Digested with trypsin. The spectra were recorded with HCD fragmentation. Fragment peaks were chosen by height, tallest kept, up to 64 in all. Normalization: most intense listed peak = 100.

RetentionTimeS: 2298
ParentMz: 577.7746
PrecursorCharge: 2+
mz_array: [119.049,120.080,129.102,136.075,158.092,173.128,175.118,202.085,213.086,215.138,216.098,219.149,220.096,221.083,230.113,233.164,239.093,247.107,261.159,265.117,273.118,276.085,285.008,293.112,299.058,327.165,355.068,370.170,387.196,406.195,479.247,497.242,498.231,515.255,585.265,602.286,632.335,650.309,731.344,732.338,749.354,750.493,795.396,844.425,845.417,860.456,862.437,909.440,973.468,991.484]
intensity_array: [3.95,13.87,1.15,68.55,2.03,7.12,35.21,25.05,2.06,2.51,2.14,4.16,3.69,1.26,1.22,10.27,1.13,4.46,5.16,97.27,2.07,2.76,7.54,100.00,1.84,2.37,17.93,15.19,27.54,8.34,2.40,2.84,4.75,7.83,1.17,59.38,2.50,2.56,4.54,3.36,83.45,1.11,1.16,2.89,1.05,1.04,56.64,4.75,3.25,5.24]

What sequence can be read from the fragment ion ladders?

Charge 2+ and m/z 577.7746 put the neutral mass of the precursor at 1153.535 Da.

y ladder, read from the C-terminal end, beginning with water plus a proton (19.018):
y1 175.118: +156.100 = R
y3 387.196: +212.078 = possibly D + P
y4 515.255: +128.059 = Q
y5 602.286: +87.031 = S
y6 749.354: +147.068 = F
y7 862.437: +113.083 = L/I
y8 991.484: +129.047 = E
What is left from the last y ion to MH+: 163.06 = Y

Start at 1.007 (a proton) and follow the b series from the N-terminus:
b2 293.112: +292.105 = possibly E + Y
b3 406.195: +113.083 = L/I

Sequence with mass gaps: YELFSQ{212.078}R. Mass does not tell L from I, so L stands for either.

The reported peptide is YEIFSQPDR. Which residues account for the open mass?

212.078 = PD (calculated 212.080)
Calculated mass 1153.540 Da; observed 1153.535 Da.

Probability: 0.99
Assigned peaks:
120.080,Imm-F
136.075,Imm-Y
158.092,y1-NH3
175.118,y1
213.086,int(PD)
216.098,int(SQ)
233.164,int(IF-CO)
261.159,int(IF)
265.117,a2
273.118,y2-NH3
293.112,b2
370.170,y3-NH3
387.196,y3
406.195,b3
497.242,y4-H2O
498.231,y4-NH3
515.255,y4
585.265,y5-NH3
602.286,y5
731.344,y6-H2O
749.354,y6
844.425,y7-H2O
845.417,y7-NH3
862.437,y7
973.468,y8-H2O
991.484,y8